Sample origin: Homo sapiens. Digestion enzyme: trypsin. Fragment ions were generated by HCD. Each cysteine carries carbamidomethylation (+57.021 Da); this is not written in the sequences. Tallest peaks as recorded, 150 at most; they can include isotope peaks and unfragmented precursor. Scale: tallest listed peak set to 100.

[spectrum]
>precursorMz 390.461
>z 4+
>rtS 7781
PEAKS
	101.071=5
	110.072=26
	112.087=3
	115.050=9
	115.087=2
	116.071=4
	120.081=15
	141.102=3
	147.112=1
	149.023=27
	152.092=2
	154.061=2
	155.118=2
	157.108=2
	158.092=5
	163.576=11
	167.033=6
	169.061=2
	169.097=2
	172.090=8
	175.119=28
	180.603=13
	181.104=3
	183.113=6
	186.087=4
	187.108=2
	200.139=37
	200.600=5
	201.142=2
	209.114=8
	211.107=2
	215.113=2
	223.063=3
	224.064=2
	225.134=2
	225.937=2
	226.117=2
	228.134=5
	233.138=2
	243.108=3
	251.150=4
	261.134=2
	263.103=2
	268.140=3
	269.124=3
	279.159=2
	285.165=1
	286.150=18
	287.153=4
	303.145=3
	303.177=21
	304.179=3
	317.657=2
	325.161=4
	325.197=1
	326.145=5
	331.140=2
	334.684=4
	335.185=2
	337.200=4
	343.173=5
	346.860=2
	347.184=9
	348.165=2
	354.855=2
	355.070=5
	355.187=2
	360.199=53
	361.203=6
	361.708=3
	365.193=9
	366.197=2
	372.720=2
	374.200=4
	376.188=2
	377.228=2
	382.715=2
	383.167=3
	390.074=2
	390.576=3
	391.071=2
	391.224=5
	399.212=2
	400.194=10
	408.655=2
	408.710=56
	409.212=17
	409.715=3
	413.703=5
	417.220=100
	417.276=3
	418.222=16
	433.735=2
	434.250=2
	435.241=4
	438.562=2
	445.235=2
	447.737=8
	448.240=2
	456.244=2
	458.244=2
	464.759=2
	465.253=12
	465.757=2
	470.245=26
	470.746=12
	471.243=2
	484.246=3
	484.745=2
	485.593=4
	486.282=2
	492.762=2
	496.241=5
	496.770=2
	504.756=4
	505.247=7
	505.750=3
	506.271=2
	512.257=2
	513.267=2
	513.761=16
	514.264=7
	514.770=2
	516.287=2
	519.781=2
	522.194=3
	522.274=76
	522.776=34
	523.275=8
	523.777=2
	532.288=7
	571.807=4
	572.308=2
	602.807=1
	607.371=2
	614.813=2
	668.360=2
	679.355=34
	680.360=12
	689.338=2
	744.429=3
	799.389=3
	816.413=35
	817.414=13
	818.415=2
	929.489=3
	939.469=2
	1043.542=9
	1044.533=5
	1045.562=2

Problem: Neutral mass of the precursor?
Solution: 1557.815 Da, i.e. (m/z − 1.00728) × 4.

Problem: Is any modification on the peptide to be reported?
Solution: No.

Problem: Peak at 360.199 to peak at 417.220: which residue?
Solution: Measured gap 57.021 versus residue mass 57.021: a match to glycine (G).

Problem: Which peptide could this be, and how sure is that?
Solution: NLHFRLFDVGGQR
Estimated confidence: 0.99

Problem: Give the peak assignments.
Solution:
* 417.220 = y4
* 522.274 = b8^2+
* 360.199 = y3
* 200.139 = a2
* 522.776 = b8^2+ iso1
* 175.119 = y1
* 110.072 = imm. H
* 303.177 = y2
* 286.150 = y2-17
* 513.761 = b8-17^2+
* 418.222 = y4 iso1
* 120.081 = imm. F
* 180.603 = y3^2+
* 400.194 = y4-17
* 115.050 = internal GG
* 365.193 = b3
* 1043.542 = b8
* 347.184 = b3-18
* 523.275 = b8^2+ iso2
* 209.114 = y4^2+
* 172.090 = y3-17^2+
* 514.264 = b8-17^2+ iso1
* 532.288 = internal RLFD
* 361.203 = y3 iso1
* 200.600 = y4-17^2+
* 228.134 = b2
* 158.092 = y1-17
* 101.071 = imm. Q
* 343.173 = y3-17
* 287.153 = y2-17 iso1
* 334.684 = b5^2+
* 571.807 = b9^2+
* 186.087 = internal GQ
* 337.200 = a3
* 251.150 = internal LH
* 304.179 = internal FR
* 112.087 = imm. R-17
* 181.104 = y3^2+ iso1
* 243.108 = internal GGQ
* 211.107 = b2-17
* 201.142 = a2 iso1
* 263.103 = internal FD
* 376.188 = internal LFD
* 348.165 = b3-17
* 382.715 = b6-17^2+
* 523.777 = b8^2+ iso3
* 157.108 = y1-18
* 152.092 = y2^2+
* 516.287 = y5
* 456.244 = b7-17^2+
* 464.759 = b7^2+
* 335.185 = b5^2+ iso1
* 512.257 = b4
* 366.197 = b3 iso1
* 572.308 = b9^2+ iso1
* 514.770 = b8-17^2+ iso2
* 399.212 = y4-18
* 513.267 = b8-18^2+
* 668.360 = b5
* 285.165 = y2-18

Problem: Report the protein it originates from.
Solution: Guanine nucleotide-binding protein G(o) subunit alpha (GNAO1, P09471), residues 194 to 206.